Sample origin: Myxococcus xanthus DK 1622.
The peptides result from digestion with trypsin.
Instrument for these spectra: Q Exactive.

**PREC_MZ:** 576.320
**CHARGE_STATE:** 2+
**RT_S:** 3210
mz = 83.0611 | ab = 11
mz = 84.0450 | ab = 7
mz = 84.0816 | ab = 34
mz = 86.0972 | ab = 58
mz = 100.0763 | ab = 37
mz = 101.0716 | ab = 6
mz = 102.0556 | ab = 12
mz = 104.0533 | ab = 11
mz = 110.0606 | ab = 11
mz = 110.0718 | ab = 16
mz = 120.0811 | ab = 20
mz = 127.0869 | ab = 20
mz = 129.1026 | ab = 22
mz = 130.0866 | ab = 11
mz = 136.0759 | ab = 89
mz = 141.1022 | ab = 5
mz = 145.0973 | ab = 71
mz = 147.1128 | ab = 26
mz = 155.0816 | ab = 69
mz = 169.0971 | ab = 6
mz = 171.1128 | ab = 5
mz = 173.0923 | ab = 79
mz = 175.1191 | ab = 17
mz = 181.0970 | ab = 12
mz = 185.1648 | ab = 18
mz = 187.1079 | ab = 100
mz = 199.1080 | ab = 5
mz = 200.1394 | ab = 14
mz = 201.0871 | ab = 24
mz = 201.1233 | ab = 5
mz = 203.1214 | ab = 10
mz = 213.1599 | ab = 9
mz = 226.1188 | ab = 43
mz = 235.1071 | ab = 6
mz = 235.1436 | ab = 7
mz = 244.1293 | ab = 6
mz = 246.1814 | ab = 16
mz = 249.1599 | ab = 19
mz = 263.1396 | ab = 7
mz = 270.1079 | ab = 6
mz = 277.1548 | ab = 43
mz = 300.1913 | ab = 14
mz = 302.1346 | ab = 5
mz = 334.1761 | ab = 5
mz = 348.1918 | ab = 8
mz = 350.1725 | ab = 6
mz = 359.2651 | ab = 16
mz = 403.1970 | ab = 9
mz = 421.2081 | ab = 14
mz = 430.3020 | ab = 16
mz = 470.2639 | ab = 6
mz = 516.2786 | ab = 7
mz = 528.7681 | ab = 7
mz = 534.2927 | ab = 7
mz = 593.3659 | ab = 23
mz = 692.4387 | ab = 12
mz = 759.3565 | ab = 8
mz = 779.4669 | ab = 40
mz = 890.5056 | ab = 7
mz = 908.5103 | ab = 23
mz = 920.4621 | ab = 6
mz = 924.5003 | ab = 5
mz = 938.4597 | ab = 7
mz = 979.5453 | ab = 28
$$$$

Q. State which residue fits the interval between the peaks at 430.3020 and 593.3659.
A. The gap comes to 163.0639. The residue that fits is tyrosine (Y), residue mass 163.0633.

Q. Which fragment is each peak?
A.
| m/z | ion |
|---|---|
| 147.1128 | y1 |
| 246.1814 | y2 |
| 359.2651 | y3 |
| 430.3020 | y4 |
| 593.3659 | y5 |
| 692.4387 | y6 |
| 779.4669 | y7 |
| 908.5103 | y8 |
| 979.5453 | y9 |
| 173.0923 | b2 |
| 244.1293 | b3 |
| 129.1026 | y1-H2O |
| 130.0866 | y1-NH3 |
| 890.5056 | y8-H2O |
| 155.0816 | b2-H2O |
| 226.1188 | b3-H2O |
| 145.0973 | a2 |
| 169.0971 | internal-SV-H2O |
| 185.1648 | internal-LV-CO |
| 187.1079 | internal-SV |
| 201.0871 | internal-AE |
| 213.1599 | internal-LV |
| 235.1071 | internal-YA |
| 235.1436 | internal-VY-CO |
| 263.1396 | internal-VY |
| 302.1346 | internal-TAE |
| 334.1761 | internal-VYA |
| 348.1918 | internal-YAL |
| 350.1725 | internal-SVY |
| 421.2081 | internal-SVYA |
| 84.0450 | immonium E-H2O |
| 84.0816 | immonium K-NH3 |
| 86.0972 | immonium L/I |
| 102.0556 | immonium E |
| 136.0759 | immonium Y |

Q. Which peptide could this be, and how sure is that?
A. ATAESVYALVK (prob. 99%)

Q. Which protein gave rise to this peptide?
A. Alpha-2-macroglobulin (MXAN_2974, Q1D840), residues 1772 to 1782.

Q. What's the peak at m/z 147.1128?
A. That peak, m/z 147.1128, is y1: the last residue (K), charge 1+.